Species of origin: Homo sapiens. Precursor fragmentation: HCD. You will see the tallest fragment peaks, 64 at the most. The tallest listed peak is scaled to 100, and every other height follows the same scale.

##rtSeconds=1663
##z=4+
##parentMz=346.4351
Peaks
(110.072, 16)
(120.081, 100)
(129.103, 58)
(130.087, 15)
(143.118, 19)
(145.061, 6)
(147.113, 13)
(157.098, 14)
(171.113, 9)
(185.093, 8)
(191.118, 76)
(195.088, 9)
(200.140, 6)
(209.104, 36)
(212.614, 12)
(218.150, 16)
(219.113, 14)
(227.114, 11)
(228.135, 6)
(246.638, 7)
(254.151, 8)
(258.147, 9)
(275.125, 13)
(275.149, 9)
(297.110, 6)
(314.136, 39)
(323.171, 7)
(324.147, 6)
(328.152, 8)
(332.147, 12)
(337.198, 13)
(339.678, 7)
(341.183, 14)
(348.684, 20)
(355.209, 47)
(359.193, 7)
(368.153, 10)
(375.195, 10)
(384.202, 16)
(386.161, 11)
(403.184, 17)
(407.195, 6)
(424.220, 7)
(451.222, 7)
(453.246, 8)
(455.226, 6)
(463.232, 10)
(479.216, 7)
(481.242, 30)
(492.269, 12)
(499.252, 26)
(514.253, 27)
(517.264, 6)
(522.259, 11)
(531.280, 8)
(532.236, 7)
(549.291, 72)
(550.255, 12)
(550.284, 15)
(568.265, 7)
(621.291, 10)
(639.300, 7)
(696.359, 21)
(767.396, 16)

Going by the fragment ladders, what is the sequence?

The neutral mass calculated from the precursor m/z 346.4351 and charge 4+ is 1381.711 Da.

y series, C-terminal end first, starting from the mass of water plus a proton (19.018):
y1 147.113: +128.095 = K
y2 218.150: +71.037 = A
y3 355.209: +137.059 = H
y4 492.269: +137.060 = H
y5 549.291: +57.022 = G
y6 696.359: +147.068 = F
y7 767.396: +71.037 = A
From the last y ion to the whole peptide (MH+): 615.32 = a stretch that the mass alone does not identify

b series, N-terminal end first, starting from the mass of a proton (1.007):
b2 145.061: +144.054 = a gap that could be G + S
b3 258.147: +113.086 = L/I
b4 359.193: +101.046 = T
b6 517.264: +158.071 = a gap that could be A + S, or G + T

The complement of y 767.396 lies 99.07 from b 517.264: V

Putting the steps together: [gap 144.054]LT[gap 158.071]VAFGHHAK. This is not a full sequence. Mass does not tell L from I, so L stands for either.

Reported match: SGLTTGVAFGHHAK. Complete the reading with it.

SG accounts for the 144.054 gap (calc. 144.053).
TG accounts for the 158.071 gap (calc. 158.069).
The peptide's calculated mass is 1381.710 Da.

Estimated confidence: secure, 99%
Ion assignments:
  120.081 imm F
  191.118 int AF-CO
  549.291 y(5)
  129.103 y(1)-H2O
  355.209 y(3)
  209.104 int HA
  499.252 b(6)-H2O
  696.359 y(6)
  348.684 y(6)^2
  143.118 int GL-CO
  403.184 int GHHA
  110.072 imm H
  384.202 y(7)^2
  218.150 y(2)
  767.396 y(7)
  130.087 y(1)-NH3
  341.183 b(4)-H2O
  157.098 int GV
  219.113 int AF
  147.113 y(1)
  275.125 int HH
  337.198 y(3)-H2O
  492.269 y(4)
  332.147 int GHH
  171.113 int GL
  258.147 b(3)
  195.088 int GH
  275.149 y(5)^2
  479.216 int FGHH
  359.193 b(4)
  246.638 y(4)^2
  145.061 b(2)
  200.140 y(2)-H2O
  228.135 int GVA
  517.264 b(6)